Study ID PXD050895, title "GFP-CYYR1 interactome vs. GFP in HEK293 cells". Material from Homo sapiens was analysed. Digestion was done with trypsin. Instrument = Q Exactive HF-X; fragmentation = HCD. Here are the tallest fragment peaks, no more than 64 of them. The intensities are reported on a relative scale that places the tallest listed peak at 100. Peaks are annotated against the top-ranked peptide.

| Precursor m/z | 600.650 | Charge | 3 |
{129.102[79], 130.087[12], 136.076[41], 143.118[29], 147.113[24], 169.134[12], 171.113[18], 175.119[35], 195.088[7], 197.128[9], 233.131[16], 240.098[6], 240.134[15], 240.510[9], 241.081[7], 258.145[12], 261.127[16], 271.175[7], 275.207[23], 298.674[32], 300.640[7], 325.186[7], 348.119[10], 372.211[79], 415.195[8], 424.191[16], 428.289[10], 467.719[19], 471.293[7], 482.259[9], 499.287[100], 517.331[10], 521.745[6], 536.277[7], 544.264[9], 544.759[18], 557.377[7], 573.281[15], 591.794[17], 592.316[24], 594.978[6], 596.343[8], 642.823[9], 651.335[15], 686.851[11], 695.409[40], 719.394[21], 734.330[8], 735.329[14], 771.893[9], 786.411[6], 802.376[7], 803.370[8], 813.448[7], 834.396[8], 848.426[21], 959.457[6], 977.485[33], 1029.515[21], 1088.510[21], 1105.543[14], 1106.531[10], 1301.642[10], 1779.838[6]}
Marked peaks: 129.10 = y1-H2O+; 130.09 = y1-NH3+; 143.12 = int(AV-CO); 147.11 = y1+; 169.13 = int(PV-CO); 171.11 = int(AV); 197.13 = int(PV); 240.13 = b2-H2O+; 258.15 = b2+; 275.21 = y2+; 298.67 = b6++; 325.19 = int(PVQ); 471.29 = a5+; 482.26 = b5-NH3+; 499.29 = b5+; 517.33 = y4+; 544.26 = y9-H2O++; 544.76 = y9-NH3++; 594.98 = p-NH3+++; 596.34 = b6+; 642.82 = y11-NH3++; 651.34 = y11++; 686.85 = y12++; 695.41 = b7+; 719.39 = y6+; 771.89 = y14++; 848.43 = y7+; 959.46 = y8-H2O+; 977.49 = y8+; 1088.51 = y9-NH3+; 1105.54 = y9+; 1301.64 = y11+
Top hit: KEAVAPVQEESDLEKK (0.99)
Formula: C77H130N20O29
Calculated monoisotopic mass: 1798.9313 Da
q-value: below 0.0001
Organism: Homo sapiens
Order not fixed by the main ion series: K1-E2, A3-V4, S11-D12, L13-E14